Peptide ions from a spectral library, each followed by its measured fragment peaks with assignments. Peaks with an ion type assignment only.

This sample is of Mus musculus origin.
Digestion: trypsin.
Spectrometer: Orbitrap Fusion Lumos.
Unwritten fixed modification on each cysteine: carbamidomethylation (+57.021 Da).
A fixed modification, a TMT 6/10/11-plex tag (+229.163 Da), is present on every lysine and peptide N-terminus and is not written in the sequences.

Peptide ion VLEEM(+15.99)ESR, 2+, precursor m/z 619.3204
[158.092,19] (y(1)-NH3)
[175.119,100] (y(1))
[230.170,99] (whole tag)
[262.151,52] (y(2))
[301.244,17] (a(1))
[329.240,18] (b(1))
[442.322,9] (b(2))
[474.230,13] (y(4)-CH4SO)
[571.366,23] (b(3))
[587.319,89] (prec-CH4SO(2+))
[700.407,23] (b(4))
[783.445,14] (b(5)-CH4SO)
[845.401,10] (y(7)-CH4SO)
[912.487,17] (b(6)-CH4SO)
Reliability: firm, 99%